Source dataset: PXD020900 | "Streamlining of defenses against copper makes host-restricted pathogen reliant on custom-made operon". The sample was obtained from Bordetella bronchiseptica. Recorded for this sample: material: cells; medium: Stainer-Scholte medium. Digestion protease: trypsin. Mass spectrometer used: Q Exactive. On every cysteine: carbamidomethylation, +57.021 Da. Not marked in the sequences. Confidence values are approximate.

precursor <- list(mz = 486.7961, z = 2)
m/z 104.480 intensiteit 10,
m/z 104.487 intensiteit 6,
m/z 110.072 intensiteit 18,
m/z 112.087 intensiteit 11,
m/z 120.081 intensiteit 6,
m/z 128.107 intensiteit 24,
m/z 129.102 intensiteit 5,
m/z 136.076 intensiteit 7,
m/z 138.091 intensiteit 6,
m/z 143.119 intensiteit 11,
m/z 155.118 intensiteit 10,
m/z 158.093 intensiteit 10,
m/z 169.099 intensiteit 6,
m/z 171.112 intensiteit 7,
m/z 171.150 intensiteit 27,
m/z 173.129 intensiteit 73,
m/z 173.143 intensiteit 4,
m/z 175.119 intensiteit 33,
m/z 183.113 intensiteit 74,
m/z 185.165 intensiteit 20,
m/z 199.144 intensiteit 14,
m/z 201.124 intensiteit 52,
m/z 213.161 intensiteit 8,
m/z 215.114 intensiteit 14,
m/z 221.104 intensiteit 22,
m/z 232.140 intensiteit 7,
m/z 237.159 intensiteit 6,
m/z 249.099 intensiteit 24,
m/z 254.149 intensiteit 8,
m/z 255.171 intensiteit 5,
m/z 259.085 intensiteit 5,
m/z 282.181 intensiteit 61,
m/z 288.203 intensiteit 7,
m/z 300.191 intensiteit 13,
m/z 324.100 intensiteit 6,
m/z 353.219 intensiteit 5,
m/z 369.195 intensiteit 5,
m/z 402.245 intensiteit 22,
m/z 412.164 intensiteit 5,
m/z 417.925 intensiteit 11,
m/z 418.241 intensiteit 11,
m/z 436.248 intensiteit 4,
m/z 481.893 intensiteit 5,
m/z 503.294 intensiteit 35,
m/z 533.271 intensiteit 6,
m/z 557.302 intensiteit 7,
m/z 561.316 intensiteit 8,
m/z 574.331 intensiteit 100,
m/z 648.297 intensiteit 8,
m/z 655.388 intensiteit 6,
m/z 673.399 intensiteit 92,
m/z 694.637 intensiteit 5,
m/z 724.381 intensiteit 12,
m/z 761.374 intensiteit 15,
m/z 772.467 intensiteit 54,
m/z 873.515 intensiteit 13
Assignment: VTVVATGLGR [99%]
Mods: none
Elemental formula: C42H77N13O13
Monoisotopic mass: 971.5764 Da
Error: +1.3 ppm
Matched intensity: 70%
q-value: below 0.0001
Taxon: Bordetella bronchiseptica
Peak annotations:
imm. R-NH3	112.087
int VA-CO	143.119
y1-NH3	158.093
int VA	171.112
int VV-CO	171.150
a2	173.129
y1	175.119
b2-H2O	183.113
int VV	199.144
b2	201.124
y2-NH3	215.114
y2	232.140
b3-H2O	282.181
b3	300.191
y4	402.245
y5	503.294
y6-NH3	557.302
y6	574.331
y7-H2O	655.388
y7	673.399
y8	772.467
y9	873.515